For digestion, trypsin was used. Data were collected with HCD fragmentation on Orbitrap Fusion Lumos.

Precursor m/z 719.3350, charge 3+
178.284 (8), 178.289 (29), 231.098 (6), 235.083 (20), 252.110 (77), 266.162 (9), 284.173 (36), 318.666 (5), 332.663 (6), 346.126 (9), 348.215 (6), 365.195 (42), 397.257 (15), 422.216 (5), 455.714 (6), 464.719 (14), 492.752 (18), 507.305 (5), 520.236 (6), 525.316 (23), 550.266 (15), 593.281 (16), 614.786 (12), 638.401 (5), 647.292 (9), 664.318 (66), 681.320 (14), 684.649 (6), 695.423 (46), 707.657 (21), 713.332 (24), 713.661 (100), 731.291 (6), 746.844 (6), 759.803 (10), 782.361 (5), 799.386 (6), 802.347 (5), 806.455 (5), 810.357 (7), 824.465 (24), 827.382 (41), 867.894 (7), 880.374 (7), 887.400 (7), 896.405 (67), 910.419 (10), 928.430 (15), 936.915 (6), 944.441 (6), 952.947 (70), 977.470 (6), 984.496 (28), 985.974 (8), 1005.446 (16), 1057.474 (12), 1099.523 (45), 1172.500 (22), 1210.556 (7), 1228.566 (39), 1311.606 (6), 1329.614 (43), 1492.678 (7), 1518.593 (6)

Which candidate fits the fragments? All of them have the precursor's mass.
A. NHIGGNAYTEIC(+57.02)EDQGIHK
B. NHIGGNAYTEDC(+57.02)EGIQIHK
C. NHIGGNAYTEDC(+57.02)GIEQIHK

Option B. Match counts for b and y ions: 26 for A, 37 for B and 31 for C.

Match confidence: 0.99
Peaks accounted for: 231.098 int(TE); 235.083 b2-NH3; 252.110 b2; 266.162 y2-H2O; 284.173 y2; 332.663 b7++; 346.126 int(TED); 348.215 y6++; 365.195 b3; 397.257 y3; 422.216 b4; 455.714 b9-H2O++; 464.719 b9++; 492.752 y8++; 507.305 y4-H2O; 520.236 b10-H2O++; 525.316 y4; 550.266 y9++; 593.281 b6; 614.786 y10++; 638.401 y5; 647.292 b7-NH3; 664.318 b7; 681.320 y18+++; 695.423 y6; 713.332 parent-H2O+++; 713.661 parent-NH3+++; 731.291 b13++; 746.844 y12++; 759.803 b14++; 782.361 y13++; 799.386 a8; 806.455 y7-H2O; 810.357 b8-NH3; 824.465 y7; 827.382 b8; 867.894 y15++; 880.374 b16++; 887.400 y16-H2O++; 896.405 y16++; 910.419 b9-H2O; 928.430 b9; 936.915 b17++; 944.441 y17-NH3++; 952.947 y17++; 984.496 y8; 1005.446 b18++; 1057.474 b10; 1099.523 y9; 1172.500 b11; 1210.556 y10-H2O; 1228.566 y10; 1311.606 y11-H2O; 1329.614 y11; 1492.678 y12; 1518.593 b14